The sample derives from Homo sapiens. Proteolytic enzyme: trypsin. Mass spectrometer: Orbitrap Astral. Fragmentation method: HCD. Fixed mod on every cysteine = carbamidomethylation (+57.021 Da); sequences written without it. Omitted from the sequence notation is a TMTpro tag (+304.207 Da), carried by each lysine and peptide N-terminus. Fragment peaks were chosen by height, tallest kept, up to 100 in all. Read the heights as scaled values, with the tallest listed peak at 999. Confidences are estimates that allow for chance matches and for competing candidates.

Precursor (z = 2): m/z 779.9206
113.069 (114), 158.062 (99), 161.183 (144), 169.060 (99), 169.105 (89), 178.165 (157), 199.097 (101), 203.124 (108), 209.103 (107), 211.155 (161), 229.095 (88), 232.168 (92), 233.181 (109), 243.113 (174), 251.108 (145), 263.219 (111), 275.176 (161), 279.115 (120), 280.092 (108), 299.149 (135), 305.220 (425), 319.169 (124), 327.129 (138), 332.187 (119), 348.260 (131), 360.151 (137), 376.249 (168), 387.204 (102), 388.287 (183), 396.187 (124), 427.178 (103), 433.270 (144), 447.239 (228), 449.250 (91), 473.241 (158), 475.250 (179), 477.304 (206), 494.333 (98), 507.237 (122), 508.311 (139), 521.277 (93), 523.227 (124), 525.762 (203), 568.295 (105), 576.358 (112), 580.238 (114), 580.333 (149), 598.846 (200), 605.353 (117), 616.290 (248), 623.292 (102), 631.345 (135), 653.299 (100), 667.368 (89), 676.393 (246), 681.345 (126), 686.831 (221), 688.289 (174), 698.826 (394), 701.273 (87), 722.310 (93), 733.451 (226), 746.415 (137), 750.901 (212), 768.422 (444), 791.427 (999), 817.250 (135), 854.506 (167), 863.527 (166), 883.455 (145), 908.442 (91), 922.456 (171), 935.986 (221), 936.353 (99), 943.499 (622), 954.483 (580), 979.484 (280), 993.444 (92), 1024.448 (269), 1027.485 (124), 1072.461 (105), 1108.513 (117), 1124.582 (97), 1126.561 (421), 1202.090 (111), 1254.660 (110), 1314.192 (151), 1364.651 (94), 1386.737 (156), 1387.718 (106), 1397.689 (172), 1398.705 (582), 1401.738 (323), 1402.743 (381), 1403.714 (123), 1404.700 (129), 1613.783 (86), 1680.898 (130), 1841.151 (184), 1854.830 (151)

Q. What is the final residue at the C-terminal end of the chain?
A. Lysine, i.e. K.

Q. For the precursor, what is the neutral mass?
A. It comes to 1557.827 Da, via (m/z − 1.00728) × 2.

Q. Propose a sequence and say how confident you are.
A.
1. ATQADMGEK (0.99)

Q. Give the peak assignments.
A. 348.260 is a1+, 376.249 is b1+, 477.304 is b2+, 605.353 is b3+, 676.393 is b4+, 768.422 is y4+, 791.427 is b5+, 883.455 is y5+, 922.456 is b6+, 954.483 is y6+, 979.484 is b7+, 1108.513 is b8+

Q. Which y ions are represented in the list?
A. y4, y5 and y6.